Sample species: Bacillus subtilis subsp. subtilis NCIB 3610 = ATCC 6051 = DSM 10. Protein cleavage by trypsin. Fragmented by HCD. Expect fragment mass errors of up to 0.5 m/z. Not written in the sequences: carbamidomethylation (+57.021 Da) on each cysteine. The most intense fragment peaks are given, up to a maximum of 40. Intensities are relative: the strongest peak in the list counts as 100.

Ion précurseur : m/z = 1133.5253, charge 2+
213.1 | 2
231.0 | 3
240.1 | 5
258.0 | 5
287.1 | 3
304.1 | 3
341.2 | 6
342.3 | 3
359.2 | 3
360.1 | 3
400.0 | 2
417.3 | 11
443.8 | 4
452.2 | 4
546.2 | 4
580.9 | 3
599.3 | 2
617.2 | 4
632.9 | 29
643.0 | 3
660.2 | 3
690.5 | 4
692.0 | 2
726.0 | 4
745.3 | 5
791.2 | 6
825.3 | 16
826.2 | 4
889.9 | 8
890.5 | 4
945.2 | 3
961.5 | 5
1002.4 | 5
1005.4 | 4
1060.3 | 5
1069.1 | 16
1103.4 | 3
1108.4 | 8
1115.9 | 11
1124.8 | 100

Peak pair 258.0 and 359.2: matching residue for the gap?
They sit 101.2 apart, and that matches threonine (T) (residue mass 101.0).

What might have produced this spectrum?
EQTEEQAADRFGIMNELER
Assignment confidence: near certain

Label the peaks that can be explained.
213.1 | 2 [unknown]
231.0 | 3 [unknown]
240.1 | 5 [b2-H2O]
258.0 | 5 [b2]
287.1 | 3 [y2-NH3]
304.1 | 3 [y2]
341.2 | 6 [b3-H2O]
342.3 | 3 [unknown]
359.2 | 3 [b3]
360.1 | 3 [unknown]
400.0 | 2 [unknown]
417.3 | 11 [y3]
443.8 | 4 [unknown]
452.2 | 4 [unknown]
546.2 | 4 [y4]
580.9 | 3 [unknown]
599.3 | 2 [b5-H2O]
617.2 | 4 [b5]
632.9 | 29 [y10²⁺]
643.0 | 3 [unknown]
660.2 | 3 [y5]
690.5 | 4 [y11²⁺]
692.0 | 2 [unknown]
726.0 | 4 [y12²⁺]
745.3 | 5 [b6]
791.2 | 6 [y6]
825.3 | 16 [y14²⁺]
826.2 | 4 [unknown]
889.9 | 8 [y15²⁺]
890.5 | 4 [unknown]
945.2 | 3 [unknown]
961.5 | 5 [y8]
1002.4 | 5 [b9]
1005.4 | 4 [unknown]
1060.3 | 5 [unknown]
1069.1 | 16 [y18²⁺]
1103.4 | 3 [unknown]
1108.4 | 8 [y9]
1115.9 | 11 [unknown]
1124.8 | 100 [parent-H2O²⁺]

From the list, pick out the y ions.
y2, y3, y4, y5, y6, y8, y9, y10, y11, y12, y14, y15 and y18.

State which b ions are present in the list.
b2, b3, b5, b6 and b9.